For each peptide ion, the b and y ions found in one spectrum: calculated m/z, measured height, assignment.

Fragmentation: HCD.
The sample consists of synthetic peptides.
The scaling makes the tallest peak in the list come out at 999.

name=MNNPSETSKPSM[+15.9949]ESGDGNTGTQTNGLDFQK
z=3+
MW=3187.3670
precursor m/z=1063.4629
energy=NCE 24
246.091: 400 = b2
360.134: 400 = b3
707.372: 200 = y6
922.463: 200 = y8
940.375: 200 = b18 2+
989.436: 200 = b9
990.899: 200 = b19 2+
1100.477: 400 = y21 2+
1208.591: 500 = y11
1258.564: 300 = y24 2+
1415.128: 999 = y27 2+
1472.149: 200 = y28 2+
END

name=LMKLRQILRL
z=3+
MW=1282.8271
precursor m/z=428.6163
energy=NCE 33
132.102: 40 = y1
245.132: 10 = b2
288.203: 20 = y2
399.769: 110 = y6 2+
401.287: 30 = y3
456.311: 180 = y7 2+
514.371: 20 = y4
520.359: 879 = y8 2+
585.879: 999 = y9 2+
642.430: 50 = y5
770.471: 10 = b6
883.555: 20 = b7
END

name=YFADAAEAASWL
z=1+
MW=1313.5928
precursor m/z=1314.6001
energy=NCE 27
311.139: 140 = b2
382.176: 110 = b3
497.203: 390 = b4
568.240: 420 = b5
639.277: 480 = b6
768.320: 869 = b7
839.357: 999 = b8
910.394: 529 = b9
997.426: 539 = b10
END

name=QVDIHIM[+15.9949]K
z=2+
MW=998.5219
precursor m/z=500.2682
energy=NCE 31
147.113: 430 = y1
228.134: 160 = b2
272.649: 130 = y4 2+
294.148: 859 = y2
329.191: 200 = y5 2+
343.161: 70 = b3
386.705: 230 = y6 2+
407.232: 569 = y3
427.215: 190 = b7 2+
436.239: 50 = y7 2+
456.245: 10 = b4
544.291: 969 = y4
657.375: 290 = y5
706.388: 20 = b6
772.402: 999 = y6
853.424: 60 = b7
871.471: 150 = y7
END

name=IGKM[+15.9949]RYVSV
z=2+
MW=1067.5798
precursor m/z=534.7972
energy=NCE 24
118.086: 30 = y1
171.113: 30 = b2
205.118: 260 = y2
299.208: 40 = b3
304.187: 30 = y3
383.207: 40 = b6 2+
432.742: 999 = b7 2+
449.744: 320 = y7 2+
467.250: 80 = y4
476.258: 639 = b8 2+
478.255: 609 = y8 2+
602.344: 30 = b5
623.351: 40 = y5
765.408: 50 = b6
770.387: 160 = y6
864.476: 290 = b7
898.482: 30 = y7
951.508: 20 = b8
955.503: 90 = y8
END

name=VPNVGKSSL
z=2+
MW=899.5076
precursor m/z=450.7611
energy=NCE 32
132.102: 70 = y1
197.128: 80 = b2
219.134: 50 = y2
306.166: 20 = y3
311.171: 170 = b3
385.214: 20 = b8 2+
401.227: 999 = y8 2+
410.240: 10 = b4
434.261: 50 = y4
491.282: 390 = y5
590.351: 280 = y6
704.394: 390 = y7
801.446: 140 = y8
END

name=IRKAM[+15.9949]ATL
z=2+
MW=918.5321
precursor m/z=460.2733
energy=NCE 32
132.102: 673 = y1
233.150: 999 = y2
270.192: 265 = b2
308.684: 163 = b5 2+
344.202: 285 = b6 2+
394.726: 673 = b7 2+
398.287: 204 = b3
403.731: 449 = y7 2+
469.325: 367 = b4
616.360: 489 = b5
687.397: 489 = b6
788.445: 224 = b7
806.455: 285 = y7
END

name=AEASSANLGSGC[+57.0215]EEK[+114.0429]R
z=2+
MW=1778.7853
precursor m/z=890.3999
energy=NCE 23
175.119: 130 = y1
201.087: 50 = b2
272.124: 30 = b3
359.156: 30 = b4
417.257: 60 = y2
446.188: 40 = b5
517.225: 90 = b6
546.299: 40 = y3
631.268: 130 = b7
632.291: 40 = y10 2+
667.810: 30 = y11 2+
675.342: 50 = y4
711.326: 180 = y12 2+
744.352: 310 = b8
754.842: 210 = y13 2+
790.360: 410 = y14 2+
801.374: 50 = b9
835.373: 30 = y5
854.881: 30 = y15 2+
888.406: 70 = b10
892.394: 250 = y6
979.426: 240 = y7
1036.448: 999 = y8
1149.532: 320 = y9
1234.500: 30 = b13
1263.575: 350 = y10
1334.612: 130 = y11
1363.543: 40 = b14
1421.644: 70 = y12
1605.681: 50 = b15
END

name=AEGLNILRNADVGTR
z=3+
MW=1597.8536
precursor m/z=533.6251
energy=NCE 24
201.087: 290 = b2
258.108: 80 = b3
333.188: 40 = y3
371.193: 30 = b4
432.257: 70 = y4
434.256: 20 = b8 2+
444.736: 60 = y8 2+
491.277: 10 = b9 2+
501.278: 150 = y9 2+
526.796: 20 = b10 2+
547.283: 50 = y5
557.820: 80 = y10 2+
584.309: 20 = b11 2+
598.320: 20 = b6
614.841: 290 = y11 2+
671.383: 60 = y12 2+
699.894: 999 = y13 2+
732.363: 20 = y7
764.416: 70 = y14 2+
END

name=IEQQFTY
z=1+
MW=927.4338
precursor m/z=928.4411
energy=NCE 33
182.081: 100 = y1
243.134: 629 = b2
283.129: 270 = y2
371.193: 999 = b3
430.197: 70 = y3
499.251: 559 = b4
558.256: 40 = y4
646.320: 200 = b5
686.314: 30 = y5
747.367: 40 = b6
END